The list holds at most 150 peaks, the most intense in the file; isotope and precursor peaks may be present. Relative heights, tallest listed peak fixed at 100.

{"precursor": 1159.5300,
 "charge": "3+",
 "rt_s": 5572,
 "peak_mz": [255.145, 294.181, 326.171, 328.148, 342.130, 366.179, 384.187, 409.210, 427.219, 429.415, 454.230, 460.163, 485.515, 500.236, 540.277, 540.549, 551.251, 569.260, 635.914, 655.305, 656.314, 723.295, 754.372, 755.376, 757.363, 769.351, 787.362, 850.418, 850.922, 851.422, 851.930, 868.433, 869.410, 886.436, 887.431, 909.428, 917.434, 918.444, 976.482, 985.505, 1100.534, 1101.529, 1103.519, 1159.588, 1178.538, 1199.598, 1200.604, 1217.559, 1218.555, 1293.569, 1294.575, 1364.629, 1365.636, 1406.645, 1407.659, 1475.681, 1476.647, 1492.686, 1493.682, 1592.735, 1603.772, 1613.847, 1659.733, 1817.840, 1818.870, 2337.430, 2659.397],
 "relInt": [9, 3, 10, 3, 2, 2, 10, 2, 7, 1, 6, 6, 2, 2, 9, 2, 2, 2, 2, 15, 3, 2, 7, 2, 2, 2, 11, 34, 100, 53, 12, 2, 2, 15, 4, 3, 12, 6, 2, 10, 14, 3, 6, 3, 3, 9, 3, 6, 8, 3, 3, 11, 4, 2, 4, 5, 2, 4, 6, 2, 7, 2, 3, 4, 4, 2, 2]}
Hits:
1. TPEVTC[+57.0215]VVVDVSQ[+0.9840]EDPEVQFNWYVDGVEVH, probability 90%
PTMs: carbamidomethylation on C6 and deamidation on Q13
Molecular formula: C154H226N36O54S
Calculated mass: 3475.5766 Da
Mass error: -2.4 ppm
Explained intensity: 45%
Cleavages seen: 18 of 29
Source protein: Immunoglobulin heavy constant gamma 4 (IGHG4, P01861)
Position in protein: 136-165
Species: Homo sapiens
Order taken from the database: T1-E3, T5-V7, S12-D15, P16-V18, G26-V27, V29-H30
Peaks accounted for: 255.145: y2 | 384.187: y3 | 540.277: y5 | 655.305: y6 | 754.372: y7 | 917.434: y8 | 1103.519: y9 | 1217.559: y10 | 1364.629: y11 | 1492.686: y12 | 1817.840: y15 | 909.428: y15++ | 328.148: b3 | 427.219: b4 | 787.362: b7 | 886.436: b8 | 985.505: b9 | 1100.534: b10 | 1199.598: b11 | 1659.733: b15 | 366.179: y3-H2O | 409.210: b4-H2O | 769.351: b7-H2O | 868.433: b8-H2O | 326.171: int(PEV) | 342.130: int(EDP) | 454.230: int(PEVQ) | 656.314: y6 M+1 | 755.376: y7 M+1 | 918.444: y8 M+1 | 1101.529: b10 M+1 | 1200.604: b11 M+1 | 1218.555: y10 M+1 | 1365.636: y11 M+1 | 1493.682: y12 M+1

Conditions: Sample source (organism): Homo sapiens. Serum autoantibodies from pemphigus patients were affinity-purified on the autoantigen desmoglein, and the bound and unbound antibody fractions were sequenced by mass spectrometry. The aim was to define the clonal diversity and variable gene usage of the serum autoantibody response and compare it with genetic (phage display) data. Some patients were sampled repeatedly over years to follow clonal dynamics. Dissociation method: HCD.